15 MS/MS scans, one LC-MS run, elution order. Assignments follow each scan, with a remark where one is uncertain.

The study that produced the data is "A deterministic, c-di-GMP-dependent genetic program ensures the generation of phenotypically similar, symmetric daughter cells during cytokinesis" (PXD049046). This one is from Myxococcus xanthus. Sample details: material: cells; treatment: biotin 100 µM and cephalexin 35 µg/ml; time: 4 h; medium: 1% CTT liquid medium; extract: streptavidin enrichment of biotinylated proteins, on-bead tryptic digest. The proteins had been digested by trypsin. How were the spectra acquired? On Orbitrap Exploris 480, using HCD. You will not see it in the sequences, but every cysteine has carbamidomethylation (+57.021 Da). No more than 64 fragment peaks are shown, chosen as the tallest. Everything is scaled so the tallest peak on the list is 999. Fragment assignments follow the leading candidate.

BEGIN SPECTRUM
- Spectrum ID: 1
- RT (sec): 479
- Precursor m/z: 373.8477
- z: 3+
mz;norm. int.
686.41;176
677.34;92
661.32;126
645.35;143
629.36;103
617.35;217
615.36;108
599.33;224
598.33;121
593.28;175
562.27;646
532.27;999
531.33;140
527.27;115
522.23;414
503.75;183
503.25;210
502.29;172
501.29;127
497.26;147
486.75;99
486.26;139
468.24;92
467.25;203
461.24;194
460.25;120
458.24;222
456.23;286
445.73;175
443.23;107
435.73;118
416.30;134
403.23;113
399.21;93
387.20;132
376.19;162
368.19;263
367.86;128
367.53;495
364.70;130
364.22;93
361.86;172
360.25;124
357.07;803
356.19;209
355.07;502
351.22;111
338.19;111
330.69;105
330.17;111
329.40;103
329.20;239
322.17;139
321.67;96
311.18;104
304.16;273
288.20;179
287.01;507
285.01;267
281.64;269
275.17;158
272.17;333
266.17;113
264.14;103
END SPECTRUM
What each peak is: 264.14 is y5 2+, 399.21 is y3, 456.23 is y4, 522.23 is b4, 527.27 is y5, 593.28 is b5
Sequence: RYSDAAGHSR
How sure: 0.90
Chemical formula: C45H70N18O16

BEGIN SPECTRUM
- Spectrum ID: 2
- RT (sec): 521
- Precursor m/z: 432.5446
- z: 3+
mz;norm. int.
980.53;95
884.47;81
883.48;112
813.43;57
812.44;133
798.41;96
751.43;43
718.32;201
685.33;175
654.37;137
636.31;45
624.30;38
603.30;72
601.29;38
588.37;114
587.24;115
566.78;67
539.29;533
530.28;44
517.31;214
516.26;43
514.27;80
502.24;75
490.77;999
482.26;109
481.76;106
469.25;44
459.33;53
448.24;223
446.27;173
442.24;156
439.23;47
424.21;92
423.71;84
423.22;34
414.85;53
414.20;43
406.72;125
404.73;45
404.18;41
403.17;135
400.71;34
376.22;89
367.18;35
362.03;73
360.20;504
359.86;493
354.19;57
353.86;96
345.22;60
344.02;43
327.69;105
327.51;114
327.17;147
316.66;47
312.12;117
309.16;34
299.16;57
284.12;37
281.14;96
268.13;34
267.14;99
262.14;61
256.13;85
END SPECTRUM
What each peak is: 312.12 is b3-H2O, 439.23 is y9-H2O 2+, 448.24 is y9 2+, 469.25 is y5, 685.33 is y7, 798.41 is y8
Sequence: EAEAPLSEGHGAK
How sure: 0.90
Chemical formula: C54H86N16O21
Further peaks fit a co-eluting peptide: DTPPAGTHATAVR/3 at m/z 431.89, with 345.22 is y3, 446.27 is y4, 517.31 is y5, 654.37 is y6, 883.48 is y9, 980.53 is y10

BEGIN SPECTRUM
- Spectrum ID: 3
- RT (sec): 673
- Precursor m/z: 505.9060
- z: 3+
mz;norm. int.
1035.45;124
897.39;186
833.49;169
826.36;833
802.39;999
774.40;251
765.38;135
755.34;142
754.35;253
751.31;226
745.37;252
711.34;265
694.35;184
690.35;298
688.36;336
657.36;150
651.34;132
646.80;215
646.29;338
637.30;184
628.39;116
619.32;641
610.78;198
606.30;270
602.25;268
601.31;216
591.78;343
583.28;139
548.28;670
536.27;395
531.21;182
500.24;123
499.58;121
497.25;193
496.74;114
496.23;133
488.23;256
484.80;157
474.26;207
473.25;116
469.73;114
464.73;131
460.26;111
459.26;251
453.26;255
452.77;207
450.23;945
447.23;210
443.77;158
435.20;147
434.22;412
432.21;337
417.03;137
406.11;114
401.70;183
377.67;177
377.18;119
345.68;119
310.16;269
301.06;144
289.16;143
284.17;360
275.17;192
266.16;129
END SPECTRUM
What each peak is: 266.16 is y2-H2O, 284.17 is y2, 310.16 is y5 2+, 345.68 is y6 2+, 447.23 is y3, 548.28 is y4, 601.31 is y5-H2O, 610.78 is y11 2+, 619.32 is y5, 637.30 is y12-H2O 2+, 646.29 is y12 2+, 690.35 is y6, 711.34 is b7, 826.36 is b8, 897.39 is b9, 1035.45 is y9
Sequence: (pyro)-QLAGKDDDAATYHK
How sure: 0.99
Chemical formula: C65H98N18O24

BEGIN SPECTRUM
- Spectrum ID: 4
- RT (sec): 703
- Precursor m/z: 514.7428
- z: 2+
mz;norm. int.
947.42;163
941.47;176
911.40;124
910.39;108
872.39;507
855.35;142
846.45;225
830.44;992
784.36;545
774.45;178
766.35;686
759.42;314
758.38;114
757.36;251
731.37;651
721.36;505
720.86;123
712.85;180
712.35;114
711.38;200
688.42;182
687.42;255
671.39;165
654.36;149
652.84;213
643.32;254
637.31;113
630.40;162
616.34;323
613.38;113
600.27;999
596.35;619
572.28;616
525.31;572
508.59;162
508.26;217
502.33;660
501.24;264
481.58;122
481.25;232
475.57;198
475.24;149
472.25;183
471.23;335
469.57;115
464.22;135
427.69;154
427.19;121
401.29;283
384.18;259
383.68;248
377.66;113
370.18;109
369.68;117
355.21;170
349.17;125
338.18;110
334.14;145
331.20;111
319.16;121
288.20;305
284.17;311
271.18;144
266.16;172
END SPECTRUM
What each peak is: 338.18 is y2, 427.69 is y7-H2O 2+, 501.24 is y3, 572.28 is y4, 643.32 is y5, 757.36 is y6, 855.35 is y7-NH3, 872.39 is y7
Sequence: GVDNAAYYR
How sure: 0.90
Chemical formula: C45H65N13O15
Further peaks fit a co-eluting peptide: ARNEEPSYAGLAHK/3 at m/z 514.93, with 284.17 is y2, 355.21 is y3, 471.23 is b4, 525.31 is y5, 596.35 is y6, 600.27 is b5, 759.42 is y7, 784.36 is b7, 846.45 is y8, 947.42 is b8

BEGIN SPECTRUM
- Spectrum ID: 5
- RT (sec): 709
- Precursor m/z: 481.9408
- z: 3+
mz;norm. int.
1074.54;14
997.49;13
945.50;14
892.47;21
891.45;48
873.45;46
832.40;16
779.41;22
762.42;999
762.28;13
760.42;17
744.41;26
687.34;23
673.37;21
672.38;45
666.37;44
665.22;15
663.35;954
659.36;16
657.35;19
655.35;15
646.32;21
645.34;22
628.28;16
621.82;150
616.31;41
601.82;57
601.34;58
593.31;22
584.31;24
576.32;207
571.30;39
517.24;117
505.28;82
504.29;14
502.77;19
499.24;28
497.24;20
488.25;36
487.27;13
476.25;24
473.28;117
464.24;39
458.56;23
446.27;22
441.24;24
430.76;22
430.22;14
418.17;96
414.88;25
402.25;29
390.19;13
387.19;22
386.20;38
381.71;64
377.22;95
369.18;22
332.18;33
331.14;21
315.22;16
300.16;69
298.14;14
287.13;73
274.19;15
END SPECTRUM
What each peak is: 274.19 is y2, 402.25 is y3, 473.28 is y4, 584.31 is y5-NH3, 593.31 is y10-NH3 2+, 601.34 is y5, 601.82 is y10 2+, 655.35 is y6-NH3, 657.35 is y11-NH3 2+, 672.38 is y6, 832.40 is y7, 945.50 is y8, 1074.54 is y9
Sequence: LKKELCAQAQVR
How sure: 0.90
Chemical formula: C61H110N20O18S
Further peaks fit a co-eluting peptide: AEVSAQMVK/2 at m/z 481.75, with 300.16 is b3, 377.22 is y3, 387.19 is b4, 505.28 is y4, 576.32 is y5, 663.35 is y6, 762.42 is y7

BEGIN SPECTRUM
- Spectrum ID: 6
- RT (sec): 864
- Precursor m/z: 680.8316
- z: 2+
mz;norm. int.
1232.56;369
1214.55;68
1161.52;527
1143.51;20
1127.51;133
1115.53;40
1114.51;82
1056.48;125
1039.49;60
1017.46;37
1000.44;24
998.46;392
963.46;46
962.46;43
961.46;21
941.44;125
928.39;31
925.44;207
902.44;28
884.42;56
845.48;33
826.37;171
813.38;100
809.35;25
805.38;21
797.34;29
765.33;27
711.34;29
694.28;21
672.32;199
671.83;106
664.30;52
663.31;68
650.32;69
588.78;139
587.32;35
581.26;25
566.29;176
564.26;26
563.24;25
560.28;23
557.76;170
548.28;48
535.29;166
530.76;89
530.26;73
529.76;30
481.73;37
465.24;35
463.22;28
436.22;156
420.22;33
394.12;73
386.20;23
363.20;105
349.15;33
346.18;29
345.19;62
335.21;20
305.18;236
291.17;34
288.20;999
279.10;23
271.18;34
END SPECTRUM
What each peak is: 279.10 is internal YD, 305.18 is y3, 335.21 is a3, 345.19 is b3-H2O, 346.18 is b3-NH3, 349.15 is internal AYGG, 363.20 is b3, 420.22 is b4, 436.22 is y4, 463.22 is b9 2+, 535.29 is y5, 548.28 is b6, 564.26 is b11 2+, 650.32 is y6, 671.83 is p-H2O 2+, 672.32 is p-NH3 2+, 711.34 is b7, 809.35 is b8-NH3, 813.38 is y7, 826.37 is b8, 884.42 is y8, 925.44 is b9, 941.44 is y9, 998.46 is y10, 1056.48 is b10, 1127.51 is b11, 1143.51 is y11-H2O, 1161.52 is y11, 1214.55 is b12, 1232.56 is y12
Sequence: KAYGGAYDVMASK
How sure: 0.99
Chemical formula: C60H93N15O19S

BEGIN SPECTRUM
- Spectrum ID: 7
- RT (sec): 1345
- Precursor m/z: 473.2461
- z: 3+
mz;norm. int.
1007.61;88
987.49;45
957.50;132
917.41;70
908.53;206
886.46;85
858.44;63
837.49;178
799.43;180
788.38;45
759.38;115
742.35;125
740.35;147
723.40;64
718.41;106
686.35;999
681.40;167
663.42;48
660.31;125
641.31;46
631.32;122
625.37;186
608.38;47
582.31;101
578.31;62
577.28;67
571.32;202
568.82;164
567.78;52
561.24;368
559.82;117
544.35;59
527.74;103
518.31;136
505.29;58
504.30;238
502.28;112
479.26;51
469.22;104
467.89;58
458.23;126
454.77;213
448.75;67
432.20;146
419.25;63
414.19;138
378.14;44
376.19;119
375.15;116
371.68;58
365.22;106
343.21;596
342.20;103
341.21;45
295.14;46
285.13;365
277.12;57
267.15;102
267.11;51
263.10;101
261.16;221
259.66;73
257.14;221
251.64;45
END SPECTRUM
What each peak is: 263.10 is b2, 479.26 is y8 2+, 608.38 is y5, 723.40 is y6, 886.46 is y7, 957.50 is y8
Sequence: FDVVAYDYGLKK
How sure: 0.90
Chemical formula: C68H100N14O19
Further peaks fit a co-eluting peptide: HFFEVQEHFAK/3 at m/z 473.57, with 285.13 is b2, 365.22 is y3, 432.20 is b3, 502.28 is y4, 561.24 is b4, 631.32 is y5, 660.31 is b5, 759.38 is y6, 858.44 is y7, 917.41 is b7, 987.49 is y8

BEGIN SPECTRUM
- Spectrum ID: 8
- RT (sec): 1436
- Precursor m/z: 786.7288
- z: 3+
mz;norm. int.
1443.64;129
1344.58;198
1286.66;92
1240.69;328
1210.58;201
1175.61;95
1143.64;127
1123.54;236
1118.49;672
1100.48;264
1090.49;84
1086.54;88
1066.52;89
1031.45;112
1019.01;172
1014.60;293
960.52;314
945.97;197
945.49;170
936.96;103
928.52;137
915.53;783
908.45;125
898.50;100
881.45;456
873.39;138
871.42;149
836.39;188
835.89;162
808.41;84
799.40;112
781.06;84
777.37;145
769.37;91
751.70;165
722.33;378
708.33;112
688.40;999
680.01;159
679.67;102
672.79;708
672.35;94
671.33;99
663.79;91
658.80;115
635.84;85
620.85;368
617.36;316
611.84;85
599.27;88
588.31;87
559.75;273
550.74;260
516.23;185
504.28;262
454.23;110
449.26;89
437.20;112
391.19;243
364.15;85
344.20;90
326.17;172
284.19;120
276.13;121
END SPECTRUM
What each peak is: 326.17 is internal PEV, 391.19 is y3, 437.20 is b7 2+, 449.26 is y8-H2O 2+, 504.28 is y4, 516.23 is b9 2+, 550.74 is b10-H2O 2+, 559.75 is b10 2+, 599.27 is b11-H2O 2+, 611.84 is y11-H2O 2+, 617.36 is y5, 620.85 is y11 2+, 663.79 is b12-H2O 2+, 671.33 is b5, 672.79 is b12 2+, 688.40 is y6, 722.33 is b13 2+, 835.89 is b15 2+, 836.39 is b15 2+ iso1, 871.42 is b16 2+, 873.39 is b7, 898.50 is y8-NH3, 915.53 is y8, 1014.60 is y9, 1019.01 is b19-H2O 2+, 1031.45 is b9, 1090.49 is a10, 1100.48 is b10-H2O, 1118.49 is b10, 1143.64 is y10, 1240.69 is y11, 1344.58 is b12, 1443.64 is b13
Sequence: FRTHESDTGSPEVQVALLSER
How sure: 0.99
Chemical formula: C100H160N30O36
Further peaks fit a co-eluting peptide: FTLSGGTGDADLYVR/2 at m/z 786.39, with 908.45 is y8, 1066.52 is y10, 1123.54 is y11, 1210.58 is y12

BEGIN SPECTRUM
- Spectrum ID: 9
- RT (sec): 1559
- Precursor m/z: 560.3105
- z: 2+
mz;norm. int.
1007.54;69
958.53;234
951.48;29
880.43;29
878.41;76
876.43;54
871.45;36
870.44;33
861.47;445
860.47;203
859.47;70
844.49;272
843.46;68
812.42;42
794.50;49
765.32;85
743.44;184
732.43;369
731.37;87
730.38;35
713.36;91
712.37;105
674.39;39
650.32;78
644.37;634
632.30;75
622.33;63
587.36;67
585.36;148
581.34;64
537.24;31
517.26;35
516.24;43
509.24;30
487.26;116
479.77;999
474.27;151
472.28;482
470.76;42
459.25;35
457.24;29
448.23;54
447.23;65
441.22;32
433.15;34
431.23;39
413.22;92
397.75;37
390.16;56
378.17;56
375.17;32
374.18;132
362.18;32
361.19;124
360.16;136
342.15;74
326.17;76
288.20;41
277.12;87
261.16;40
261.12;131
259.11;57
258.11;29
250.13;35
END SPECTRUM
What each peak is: 261.16 is b2, 447.23 is b4, 859.47 is y8
Sequence: IFGEILGQSR
How sure: 0.60
Further peaks fit a co-eluting peptide: YPEFLPEVK/2 at m/z 561.30, with 261.12 is b2, 472.28 is y4, 537.24 is b4, 585.36 is y5, 650.32 is b5, 732.43 is y6, 861.47 is y7, 958.53 is y8

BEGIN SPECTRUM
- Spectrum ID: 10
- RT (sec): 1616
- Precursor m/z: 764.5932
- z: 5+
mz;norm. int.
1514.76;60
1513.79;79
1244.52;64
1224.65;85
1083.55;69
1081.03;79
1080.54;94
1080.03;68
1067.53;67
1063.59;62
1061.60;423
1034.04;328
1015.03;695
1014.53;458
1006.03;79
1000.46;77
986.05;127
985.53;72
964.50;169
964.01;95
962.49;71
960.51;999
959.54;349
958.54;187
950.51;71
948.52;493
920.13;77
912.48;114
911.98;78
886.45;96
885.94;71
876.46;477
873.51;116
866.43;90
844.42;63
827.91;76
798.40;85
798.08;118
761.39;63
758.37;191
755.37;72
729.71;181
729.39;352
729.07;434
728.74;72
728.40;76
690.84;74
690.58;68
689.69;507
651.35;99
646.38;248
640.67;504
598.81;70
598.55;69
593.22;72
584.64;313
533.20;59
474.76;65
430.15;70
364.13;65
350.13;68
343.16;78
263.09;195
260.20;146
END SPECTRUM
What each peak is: 343.16 is internal QDV, 474.76 is b10 2+, 584.64 is y16 3+, 640.67 is y18 3+, 689.69 is y19 3+, 761.39 is b15-NH3 2+, 876.46 is y16 2+, 911.98 is y17 2+, 912.48 is y17 2+ iso1, 920.13 is y25 3+, 948.52 is b10, 960.51 is y18 2+, 1034.04 is y19 2+, 1061.60 is b11, 1224.65 is b12
Sequence: KVIFSSTGGAIYGEQDVFPAPESHPTRPISPYGVSK
How sure: 0.60

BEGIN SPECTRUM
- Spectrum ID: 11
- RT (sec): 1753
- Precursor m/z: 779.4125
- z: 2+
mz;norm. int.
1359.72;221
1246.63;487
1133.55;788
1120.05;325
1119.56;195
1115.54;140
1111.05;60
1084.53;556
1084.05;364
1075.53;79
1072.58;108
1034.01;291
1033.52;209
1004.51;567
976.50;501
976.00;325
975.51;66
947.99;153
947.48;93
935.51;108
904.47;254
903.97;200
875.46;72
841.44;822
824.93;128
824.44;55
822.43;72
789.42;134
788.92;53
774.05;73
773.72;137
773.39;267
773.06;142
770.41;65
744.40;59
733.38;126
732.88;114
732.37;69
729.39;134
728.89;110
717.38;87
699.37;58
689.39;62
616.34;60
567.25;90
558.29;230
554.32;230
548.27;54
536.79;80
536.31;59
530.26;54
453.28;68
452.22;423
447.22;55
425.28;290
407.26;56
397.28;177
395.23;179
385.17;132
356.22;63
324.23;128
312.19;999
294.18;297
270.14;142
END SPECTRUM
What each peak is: 294.18 is y2, 312.19 is b3, 324.23 is internal PLI, 356.22 is internal LIE, 395.23 is y3, 397.28 is a4, 407.26 is b4-H2O, 425.28 is b4, 447.22 is internal YPSV, 536.31 is b5-H2O, 548.27 is internal PSVYT, 554.32 is b5, 558.29 is y4, 616.34 is internal PLIEY, 689.39 is a6, 699.37 is b6-H2O, 717.38 is b6, 728.89 is y12 2+, 729.39 is y12 2+ iso1, 744.40 is y6, 770.41 is p-H2O 2+, 841.44 is y7, 1004.51 is y8, 1115.54 is y9-H2O, 1133.55 is y9, 1246.63 is y10, 1359.72 is y11
Sequence: TPLIEYPSVYTFK
How sure: 0.99
Chemical formula: C76H112N14O21

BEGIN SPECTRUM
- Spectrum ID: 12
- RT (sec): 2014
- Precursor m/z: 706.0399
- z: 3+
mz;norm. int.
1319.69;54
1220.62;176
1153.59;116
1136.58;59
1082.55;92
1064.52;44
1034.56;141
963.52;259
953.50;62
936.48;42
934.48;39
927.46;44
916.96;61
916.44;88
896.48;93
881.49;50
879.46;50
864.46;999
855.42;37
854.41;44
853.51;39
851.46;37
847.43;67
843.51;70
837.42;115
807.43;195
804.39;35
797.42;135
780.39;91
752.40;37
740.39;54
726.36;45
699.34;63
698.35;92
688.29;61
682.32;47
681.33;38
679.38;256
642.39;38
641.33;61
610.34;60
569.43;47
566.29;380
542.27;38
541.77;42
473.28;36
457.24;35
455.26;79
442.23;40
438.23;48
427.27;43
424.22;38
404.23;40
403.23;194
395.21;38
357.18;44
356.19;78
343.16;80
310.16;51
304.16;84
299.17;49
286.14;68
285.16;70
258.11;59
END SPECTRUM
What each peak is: 258.11 is internal GEA, 285.16 is internal VGQ, 286.14 is internal VGE, 299.17 is internal VAQ, 304.16 is y2, 343.16 is internal VNE, 356.19 is b4, 357.18 is internal VGEA, 395.21 is y6-H2O 2+, 403.23 is y3, 404.23 is y6 2+, 424.22 is y7-NH3 2+, 427.27 is a5, 438.23 is b5-NH3, 442.23 is internal VNEV, 455.26 is b5, 566.29 is y4, 679.38 is y5, 681.33 is b7-NH3, 698.35 is b7, 780.39 is b8-NH3, 797.42 is b8, 807.43 is y6, 847.43 is y7-NH3, 864.46 is y7, 879.46 is b9-NH3, 896.48 is b9, 936.48 is b10-NH3, 953.50 is b10, 963.52 is y8, 1034.56 is y9, 1082.55 is b11, 1153.59 is b12, 1220.62 is y11, 1319.69 is y12
Sequence: GVAQVNEVVGEAVGQLYVER
How sure: 0.99
Chemical formula: C92H150N26O31

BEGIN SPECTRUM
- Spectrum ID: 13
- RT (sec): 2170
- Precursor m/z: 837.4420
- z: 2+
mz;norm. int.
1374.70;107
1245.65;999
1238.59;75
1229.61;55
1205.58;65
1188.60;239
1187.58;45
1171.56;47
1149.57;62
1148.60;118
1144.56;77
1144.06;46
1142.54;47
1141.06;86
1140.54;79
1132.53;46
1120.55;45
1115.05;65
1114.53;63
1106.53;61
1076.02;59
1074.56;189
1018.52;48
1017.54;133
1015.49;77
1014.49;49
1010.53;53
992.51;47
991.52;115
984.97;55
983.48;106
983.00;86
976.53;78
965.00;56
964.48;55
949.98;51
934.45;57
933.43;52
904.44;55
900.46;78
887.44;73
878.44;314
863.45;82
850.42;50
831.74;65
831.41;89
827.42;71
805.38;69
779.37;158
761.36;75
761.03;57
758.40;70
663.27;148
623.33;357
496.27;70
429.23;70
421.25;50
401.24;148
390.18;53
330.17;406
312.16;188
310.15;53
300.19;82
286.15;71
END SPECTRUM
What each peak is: 312.16 is b3-H2O, 330.17 is b3, 401.24 is a4, 421.25 is y3, 429.23 is b4, 623.33 is y11 2+, 863.45 is y7, 976.53 is y8, 1074.56 is y9-NH3, 1148.60 is y10, 1245.65 is y11
Sequence: LTDVPGDLDLVDVFR
How sure: 0.90
Chemical formula: C75H120N18O25

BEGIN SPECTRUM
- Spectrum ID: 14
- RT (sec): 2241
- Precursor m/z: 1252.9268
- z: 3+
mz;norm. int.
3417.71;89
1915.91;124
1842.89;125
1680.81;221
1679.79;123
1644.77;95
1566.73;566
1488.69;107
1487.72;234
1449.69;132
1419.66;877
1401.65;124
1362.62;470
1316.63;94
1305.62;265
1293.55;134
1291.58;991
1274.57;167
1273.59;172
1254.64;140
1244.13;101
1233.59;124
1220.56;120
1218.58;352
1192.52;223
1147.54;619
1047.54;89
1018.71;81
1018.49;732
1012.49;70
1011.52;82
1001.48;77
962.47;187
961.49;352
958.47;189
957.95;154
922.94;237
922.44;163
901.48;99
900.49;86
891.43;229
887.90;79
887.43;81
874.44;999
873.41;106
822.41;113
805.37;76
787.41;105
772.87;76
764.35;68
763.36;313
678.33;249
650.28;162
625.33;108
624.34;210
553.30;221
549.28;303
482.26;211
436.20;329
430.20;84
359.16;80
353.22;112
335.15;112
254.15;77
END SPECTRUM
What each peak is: 254.15 is internal PVG, 335.15 is y2, 353.22 is internal VPVG, 359.16 is b3, 430.20 is b4, 436.20 is y3, 482.26 is internal PVGVE, 549.28 is y4, 553.30 is internal PVGVEA, 650.28 is b6, 678.33 is y5, 763.36 is b7, 873.41 is b8-H2O, 874.44 is y7, 891.43 is b8, 961.49 is y8, 1001.48 is y9-NH3, 1018.49 is y9, 1147.54 is y10, 1192.52 is b11, 1218.58 is y11, 1233.59 is y24 2+, 1273.59 is b12-H2O, 1274.57 is b12-NH3, 1291.58 is b12, 1305.62 is y12, 1362.62 is y13, 1401.65 is y14-H2O, 1419.66 is y14, 1487.72 is b14, 1488.69 is y29-H2O 2+, 1566.73 is y15, 1679.79 is y16, 1680.81 is y16 iso1, 1842.89 is y17
Sequence: TEQAGYLQGDEVPVGVEAAYLFGGSAEGSPVELTCR
How sure: 0.99
Chemical formula: C163H250N42O58S

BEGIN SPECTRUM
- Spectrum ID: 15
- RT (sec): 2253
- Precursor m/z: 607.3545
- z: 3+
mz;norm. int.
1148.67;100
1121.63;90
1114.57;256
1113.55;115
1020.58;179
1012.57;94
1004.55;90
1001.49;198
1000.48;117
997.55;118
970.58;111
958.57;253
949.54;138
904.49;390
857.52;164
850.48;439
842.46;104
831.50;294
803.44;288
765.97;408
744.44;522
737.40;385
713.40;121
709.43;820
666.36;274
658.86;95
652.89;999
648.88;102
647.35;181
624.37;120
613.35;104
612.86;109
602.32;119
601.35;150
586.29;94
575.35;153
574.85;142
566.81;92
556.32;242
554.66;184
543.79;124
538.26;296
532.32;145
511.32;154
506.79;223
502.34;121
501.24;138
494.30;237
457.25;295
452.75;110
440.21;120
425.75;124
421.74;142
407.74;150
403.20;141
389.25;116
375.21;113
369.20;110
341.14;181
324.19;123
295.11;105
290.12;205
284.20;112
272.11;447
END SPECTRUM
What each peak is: 272.11 is b3-H2O, 284.20 is internal LLG, 290.12 is b3, 369.20 is y6 2+, 403.20 is b4, 425.75 is y7 2+, 538.26 is y4, 554.66 is y15 3+, 574.85 is y10 2+, 575.35 is y10 2+ iso1, 601.35 is p-H2O 3+, 624.37 is y11 2+, 652.89 is y12 2+, 666.36 is y5, 709.43 is y13 2+, 737.40 is y6, 765.97 is y14 2+, 831.50 is y15 2+, 850.48 is y7, 949.54 is y8, 970.58 is b10, 1020.58 is y9, 1148.67 is y10
Sequence: GTMLLGVKAVIAKSFER
How sure: 0.99
Chemical formula: C82H142N22O22S
Further peaks fit a co-eluting peptide: ESAAVQIYTLGNALLTR/3 at m/z 607.33, with 389.25 is y3, 502.34 is y4, 744.44 is y7, 857.52 is y8, 958.57 is y9, 1121.63 is y10